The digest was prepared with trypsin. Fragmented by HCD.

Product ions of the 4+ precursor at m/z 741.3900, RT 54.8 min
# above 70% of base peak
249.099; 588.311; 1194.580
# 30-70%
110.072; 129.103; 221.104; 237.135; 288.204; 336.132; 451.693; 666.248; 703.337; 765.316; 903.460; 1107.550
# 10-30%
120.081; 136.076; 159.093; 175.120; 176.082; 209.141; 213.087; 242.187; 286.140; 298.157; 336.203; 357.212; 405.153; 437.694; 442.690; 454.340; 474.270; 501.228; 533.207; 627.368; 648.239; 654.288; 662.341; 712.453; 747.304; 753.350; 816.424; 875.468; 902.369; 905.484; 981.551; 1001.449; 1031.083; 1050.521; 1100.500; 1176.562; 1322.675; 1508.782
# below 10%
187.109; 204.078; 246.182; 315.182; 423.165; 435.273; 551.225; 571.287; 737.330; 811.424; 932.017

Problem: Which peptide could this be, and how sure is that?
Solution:
  (pyro)-QHSSQDVHVVLKLWKSGFSLDNGELR (confidence 99%)

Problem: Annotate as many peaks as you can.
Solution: {"b2": 249.099, "y11": 1194.580, "y5": 588.311, "a2": 221.104, "b6": 666.248, "immonium H": 110.072, "y2": 288.204, "y6": 703.337, "y8": 903.460, "b3": 336.132, "b8²⁺": 451.693, "y10": 1107.550, "int VH": 237.135, "b7": 765.316, "b6-H2O": 648.239, "y12": 1322.675, "y7": 816.424, "b8-H2O²⁺": 442.690, "y1": 175.120, "y17²⁺": 981.551, "int VHV": 336.203, "b8": 902.369, "y9": 1050.521, "b9²⁺": 501.228, "int VH-CO": 209.141, "int LK": 242.187, "b5-H2O": 533.207, "b4-H2O": 405.153, "b9": 1001.449, "y11-H2O": 1176.562, "y15²⁺": 875.468, "y18²⁺": 1031.083, "int VLKL": 454.340, "b12-H2O²⁺": 662.341, "y4": 474.270, "immonium F": 120.081, "immonium W": 159.093, "y24³⁺": 905.484, "b10": 1100.500, "b7-H2O": 747.304, "y16²⁺": 932.017, "b5": 551.225, "y5-NH3": 571.287, "int WK": 315.182, "b4": 423.165, "y14²⁺": 811.424, "int VHVV": 435.273}

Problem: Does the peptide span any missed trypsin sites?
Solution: 2 skipped, after K12 and K15.

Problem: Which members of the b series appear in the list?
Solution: b2, b3, b4, b5, b6, b7, b8, b9 and b10.

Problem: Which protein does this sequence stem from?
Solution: NSFL1 cofactor p47 (NSFL1C, Q9UNZ2), residues 174 to 199.

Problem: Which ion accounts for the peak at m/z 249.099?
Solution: mz=249.099; ion=b2; description=the first 2 residues (QH), charge 1+